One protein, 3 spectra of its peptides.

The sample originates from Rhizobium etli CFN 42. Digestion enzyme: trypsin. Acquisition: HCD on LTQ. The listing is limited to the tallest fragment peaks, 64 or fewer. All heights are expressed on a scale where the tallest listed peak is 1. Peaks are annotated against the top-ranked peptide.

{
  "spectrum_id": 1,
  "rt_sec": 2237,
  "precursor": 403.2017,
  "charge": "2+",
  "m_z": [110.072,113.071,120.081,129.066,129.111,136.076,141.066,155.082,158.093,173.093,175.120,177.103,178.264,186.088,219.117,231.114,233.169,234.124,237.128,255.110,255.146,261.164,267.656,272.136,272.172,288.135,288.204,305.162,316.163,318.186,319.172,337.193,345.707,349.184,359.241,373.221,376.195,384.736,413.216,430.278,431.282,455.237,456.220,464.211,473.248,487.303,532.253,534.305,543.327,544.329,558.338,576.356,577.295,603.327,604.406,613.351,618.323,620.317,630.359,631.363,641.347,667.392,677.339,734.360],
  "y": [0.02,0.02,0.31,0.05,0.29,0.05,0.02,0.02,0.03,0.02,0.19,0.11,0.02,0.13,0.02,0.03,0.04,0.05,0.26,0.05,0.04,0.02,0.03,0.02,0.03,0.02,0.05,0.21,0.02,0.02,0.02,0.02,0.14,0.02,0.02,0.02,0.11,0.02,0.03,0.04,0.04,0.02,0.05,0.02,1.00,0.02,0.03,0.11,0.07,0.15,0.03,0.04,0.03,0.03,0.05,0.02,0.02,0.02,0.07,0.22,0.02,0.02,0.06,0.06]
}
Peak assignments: y1 +R = 175.120; y3 +SG = 319.172; y4 +G = 376.195; y5 +P = 473.248; y5++ = 237.128; y6 +F = 620.317; y7 +G = 677.339; y8 +G = 734.360; b2 +AG = 129.066; b3 +G = 186.088; y5-H2O = 455.237; y5-NH3 = 456.220; a3 = 158.093; PG internal = 155.082; imm(F) = 120.081
Ranked matches:
1. AGGFPGSGR (almost certain, 99%)

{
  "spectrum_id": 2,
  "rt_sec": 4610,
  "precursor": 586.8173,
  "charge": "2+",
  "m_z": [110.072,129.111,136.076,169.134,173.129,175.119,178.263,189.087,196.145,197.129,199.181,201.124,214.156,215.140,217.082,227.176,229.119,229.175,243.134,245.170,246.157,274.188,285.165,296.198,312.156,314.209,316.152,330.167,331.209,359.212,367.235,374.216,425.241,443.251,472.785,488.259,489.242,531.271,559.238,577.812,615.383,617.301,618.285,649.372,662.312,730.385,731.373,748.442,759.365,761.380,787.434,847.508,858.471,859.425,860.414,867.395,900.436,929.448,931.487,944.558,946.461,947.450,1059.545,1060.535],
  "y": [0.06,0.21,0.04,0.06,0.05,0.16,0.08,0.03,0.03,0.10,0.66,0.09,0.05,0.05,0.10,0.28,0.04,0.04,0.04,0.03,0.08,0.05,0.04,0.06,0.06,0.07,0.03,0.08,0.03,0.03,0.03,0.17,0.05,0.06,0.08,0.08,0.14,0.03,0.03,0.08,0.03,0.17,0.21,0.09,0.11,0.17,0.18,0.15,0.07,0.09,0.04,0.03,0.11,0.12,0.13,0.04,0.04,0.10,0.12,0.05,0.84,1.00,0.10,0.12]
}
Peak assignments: y1 +R = 175.119; y2 +A = 246.157; y4 +GA = 374.216; y5 +N = 488.259; y6 +E = 617.301; y7 +L = 730.385; y8 +E = 859.425; y9 +S = 946.461; y10 +L = 1059.545; b2 +IL = 227.176; b3 +S = 314.209; b4 +E = 443.251; b3-H2O = 296.198; b4-H2O = 425.241; a2 = 199.181; parent-H2O++ = 577.812; LS-CO internal = 173.129; SE-CO internal = 189.087; LS internal = 201.124; EL-CO internal = 215.140; SE internal = 217.082; EL internal = 243.134; LSE-H2O internal = 312.156; LSE internal = 330.167
Ranked matches:
1. ILSELENGAAR (almost certain, 99%)

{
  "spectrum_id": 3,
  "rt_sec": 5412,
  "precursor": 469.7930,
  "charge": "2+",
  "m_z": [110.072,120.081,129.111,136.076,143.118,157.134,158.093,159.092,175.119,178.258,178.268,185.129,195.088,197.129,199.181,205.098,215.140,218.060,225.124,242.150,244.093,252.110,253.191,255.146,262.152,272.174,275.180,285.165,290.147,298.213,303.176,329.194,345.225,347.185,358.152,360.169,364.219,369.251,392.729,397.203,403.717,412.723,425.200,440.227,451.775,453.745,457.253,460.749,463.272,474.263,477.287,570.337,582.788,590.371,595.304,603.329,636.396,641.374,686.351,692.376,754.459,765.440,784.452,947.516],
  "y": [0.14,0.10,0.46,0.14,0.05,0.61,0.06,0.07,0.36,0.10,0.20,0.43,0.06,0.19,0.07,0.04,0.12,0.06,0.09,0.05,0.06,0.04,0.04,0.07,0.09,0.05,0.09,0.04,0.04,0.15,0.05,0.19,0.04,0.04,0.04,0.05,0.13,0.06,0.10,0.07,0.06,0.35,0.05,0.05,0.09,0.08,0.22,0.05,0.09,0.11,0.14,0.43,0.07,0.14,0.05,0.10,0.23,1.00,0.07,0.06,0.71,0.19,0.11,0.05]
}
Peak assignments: y1 +R = 175.119; y2 +P = 272.174; y3 +G = 329.194; y4 +Q = 457.253; y5 +L = 570.337; y6 +A = 641.374; y7 +I = 754.459; b2 +AL = 185.129; b3 +I = 298.213; b4 +A = 369.251; y1-NH3 = 158.093; y2-NH3 = 255.146; y4-NH3 = 440.227; a2 = 157.134; LQ internal = 242.150
Ranked matches:
1. ALIALQGPR (almost certain, 99%)

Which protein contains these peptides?
aminomethyltransferase (gcvT, Q2K815).

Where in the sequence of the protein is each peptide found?
ALIALQGPR (128-136), AGGFPGSGR (251-259), ILSELENGAAR (260-270).

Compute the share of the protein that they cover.
Covered: 29 of 356 residues = 8%.